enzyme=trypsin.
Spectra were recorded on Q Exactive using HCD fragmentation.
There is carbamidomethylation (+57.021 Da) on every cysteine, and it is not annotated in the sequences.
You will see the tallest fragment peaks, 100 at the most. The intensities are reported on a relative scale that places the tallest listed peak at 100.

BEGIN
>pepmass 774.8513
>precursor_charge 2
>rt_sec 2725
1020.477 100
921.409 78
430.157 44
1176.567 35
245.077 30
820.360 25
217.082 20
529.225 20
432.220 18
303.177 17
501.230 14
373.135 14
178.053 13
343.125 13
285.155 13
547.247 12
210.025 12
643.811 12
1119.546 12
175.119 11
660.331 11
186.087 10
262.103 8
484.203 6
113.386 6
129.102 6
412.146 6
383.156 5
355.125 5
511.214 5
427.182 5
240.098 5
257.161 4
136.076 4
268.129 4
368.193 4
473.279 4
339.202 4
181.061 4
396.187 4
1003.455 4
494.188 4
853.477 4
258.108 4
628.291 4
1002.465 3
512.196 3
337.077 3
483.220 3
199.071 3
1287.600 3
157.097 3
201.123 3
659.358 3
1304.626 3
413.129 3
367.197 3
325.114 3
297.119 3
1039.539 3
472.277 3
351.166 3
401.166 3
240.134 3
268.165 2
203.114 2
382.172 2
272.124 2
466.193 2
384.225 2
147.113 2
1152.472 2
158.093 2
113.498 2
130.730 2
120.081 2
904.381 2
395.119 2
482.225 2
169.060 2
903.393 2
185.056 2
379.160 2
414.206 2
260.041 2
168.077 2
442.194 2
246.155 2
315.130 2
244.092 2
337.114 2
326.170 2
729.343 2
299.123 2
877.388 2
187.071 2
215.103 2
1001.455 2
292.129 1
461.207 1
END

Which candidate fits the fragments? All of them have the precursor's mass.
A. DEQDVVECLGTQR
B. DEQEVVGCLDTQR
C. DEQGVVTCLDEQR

C; DEQGVVTCLDEQR.

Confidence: 0.99
Fragment matches:
175.119	y1+
303.177	y2+
432.220	y3+
547.247	y4+
660.331	y5+
820.360	y6+
921.409	y7+
461.207	y7++
1020.477	y8+
1119.546	y9+
1176.567	y10+
1304.626	y11+
245.077	b2+
373.135	b3+
430.157	b4+
529.225	b5+
628.291	b6+
729.343	b7+
158.093	y1-NH3+
414.206	y3-H2O+
903.393	y7-H2O+
904.381	y7-NH3+
1003.455	y8-NH3+
1287.600	y11-NH3+
643.811	y11-H2O++
355.125	b3-H2O+
412.146	b4-H2O+
413.129	b4-NH3+
511.214	b5-H2O+
512.196	b5-NH3+
217.082	a2+
501.230	a5+
129.102	internal-GV-CO
157.097	internal-GV
186.087	internal-QG
201.123	internal-VT
240.098	internal-EQ-H2O
258.108	internal-EQ
285.155	internal-QGV
297.119	internal-EQG-H2O
315.130	internal-EQG
384.225	internal-QGVV